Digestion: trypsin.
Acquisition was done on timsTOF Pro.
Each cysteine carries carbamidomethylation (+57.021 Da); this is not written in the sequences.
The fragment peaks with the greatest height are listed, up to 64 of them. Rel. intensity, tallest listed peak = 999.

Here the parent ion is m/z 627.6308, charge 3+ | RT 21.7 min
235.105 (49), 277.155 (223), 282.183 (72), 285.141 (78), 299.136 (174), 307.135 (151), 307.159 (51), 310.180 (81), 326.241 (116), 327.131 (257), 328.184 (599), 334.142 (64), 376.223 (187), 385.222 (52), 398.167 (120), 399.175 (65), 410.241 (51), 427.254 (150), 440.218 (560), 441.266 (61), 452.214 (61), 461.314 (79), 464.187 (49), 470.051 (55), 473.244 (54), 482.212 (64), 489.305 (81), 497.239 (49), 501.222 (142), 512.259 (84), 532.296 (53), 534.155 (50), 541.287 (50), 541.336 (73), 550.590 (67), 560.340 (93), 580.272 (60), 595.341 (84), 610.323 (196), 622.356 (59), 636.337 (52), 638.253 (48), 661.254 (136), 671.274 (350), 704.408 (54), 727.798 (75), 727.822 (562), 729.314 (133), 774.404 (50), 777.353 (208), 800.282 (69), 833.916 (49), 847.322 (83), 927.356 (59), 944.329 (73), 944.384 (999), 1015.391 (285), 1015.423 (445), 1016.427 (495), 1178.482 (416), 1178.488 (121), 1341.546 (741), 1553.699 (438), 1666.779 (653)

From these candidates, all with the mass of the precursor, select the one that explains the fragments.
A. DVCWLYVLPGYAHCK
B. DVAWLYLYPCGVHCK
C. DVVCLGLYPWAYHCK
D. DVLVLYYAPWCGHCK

(D)
Matched b and y ions per candidate: 1 for A, 1 for B, 1 for C and 14 for D.

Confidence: near certain
Ion assignments: y4 at 501.222, y5 at 661.254, y6 at 847.322, y7 at 944.384, y8 at 1015.423, y9 at 1178.488, y10 at 1341.546, y10^2+ at 671.274, y11^2+ at 727.822, y12 at 1553.699, y12^2+ at 777.353, y13 at 1666.779, b3 at 328.184, b4 at 427.254, y7-NH3 at 927.356, y7-NH3^2+ at 464.187, b3-H2O at 310.180, internal YA at 235.105, internal LY at 277.155, internal YY-CO at 299.136, internal LVL at 326.241, internal YY at 327.131, internal VLY at 376.223, internal YYA at 398.167, internal LYY at 440.218, internal LVLY at 489.305, internal PWCGH at 638.253, y8 iso1 at 1016.427